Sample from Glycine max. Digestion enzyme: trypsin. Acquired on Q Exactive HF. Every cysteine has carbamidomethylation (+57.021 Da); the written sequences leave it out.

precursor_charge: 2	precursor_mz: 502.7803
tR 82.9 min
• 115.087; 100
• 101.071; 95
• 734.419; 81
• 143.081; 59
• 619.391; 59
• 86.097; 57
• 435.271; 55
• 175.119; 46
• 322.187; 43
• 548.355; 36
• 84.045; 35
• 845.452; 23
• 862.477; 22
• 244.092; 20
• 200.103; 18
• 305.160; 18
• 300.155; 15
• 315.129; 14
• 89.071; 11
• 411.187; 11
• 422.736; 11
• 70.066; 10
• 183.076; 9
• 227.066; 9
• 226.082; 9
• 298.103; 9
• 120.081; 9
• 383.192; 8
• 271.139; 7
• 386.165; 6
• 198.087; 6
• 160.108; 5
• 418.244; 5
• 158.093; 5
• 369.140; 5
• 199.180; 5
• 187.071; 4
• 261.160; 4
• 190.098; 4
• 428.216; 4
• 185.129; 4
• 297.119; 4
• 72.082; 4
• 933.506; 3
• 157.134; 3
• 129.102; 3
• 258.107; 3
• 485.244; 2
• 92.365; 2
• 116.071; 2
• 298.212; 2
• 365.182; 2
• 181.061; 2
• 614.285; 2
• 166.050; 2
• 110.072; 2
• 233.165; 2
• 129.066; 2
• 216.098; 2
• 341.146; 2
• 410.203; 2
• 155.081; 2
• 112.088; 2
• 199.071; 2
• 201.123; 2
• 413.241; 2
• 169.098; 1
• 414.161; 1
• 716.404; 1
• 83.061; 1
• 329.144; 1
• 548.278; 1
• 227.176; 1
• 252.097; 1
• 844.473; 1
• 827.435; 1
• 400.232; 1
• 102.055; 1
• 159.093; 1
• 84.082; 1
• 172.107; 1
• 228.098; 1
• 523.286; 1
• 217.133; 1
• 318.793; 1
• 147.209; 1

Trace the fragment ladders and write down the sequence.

At charge 2+, a precursor m/z of 502.7803 gives a neutral mass of 1003.546 Da.

y series (read from the C-terminus; start 19.018, water plus a proton):
y1 175.119: +156.101 = R
y2 322.187: +147.068 = F
y3 435.271: +113.084 = L/I
y4 548.355: +113.084 = L/I
y5 619.391: +71.036 = A
y6 734.419: +115.028 = D
y7 862.477: +128.058 = Q
y8 933.506: +71.029 = A
From the last y ion to the intact peptide (MH+): 71.05 = A

b ladder, starting at 1.007 for a proton, read from the N-terminus:
b2 143.081: +142.074 = tentatively A + A
b3 271.139: +128.058 = Q
b4 386.165: +115.026 = D

The peptide AAQDALLFR is the match, with a theoretical mass of 1003.545 Da. Note that the steps do not separate L from I.

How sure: 0.99
Ion assignments: a2 at 115.09, imm Q at 101.07, y6 at 734.42, b2 at 143.08, y5 at 619.39, imm L/I at 86.10, y3 at 435.27, y1 at 175.12, y2 at 322.19, y4 at 548.36, imm Q-NH3 at 84.05, y7-NH3 at 845.45, y7 at 862.48, int(QD) at 244.09, int(AQ) at 200.10, y2-NH3 at 305.16, int(DAL) at 300.16, int(AQD) at 315.13, y7-H2O(2+) at 422.74, imm F at 120.08, b3 at 271.14, b4 at 386.17, y3-NH3 at 418.24, y1-NH3 at 158.09, b4-NH3 at 369.14, int(LL-CO) at 199.18, int(DA) at 187.07, int(LF) at 261.16, int(QDAL) at 428.22, int(AL) at 185.13, y8 at 933.51, int(AL-CO) at 157.13, int(ALL) at 298.21, int(LF-CO) at 233.17, int(QD-CO) at 216.10, imm R-NH3 at 112.09, int(DALL) at 413.24, y6-H2O at 716.40, int(LL) at 227.18, y7-H2O at 844.47, int(AQ-CO) at 172.11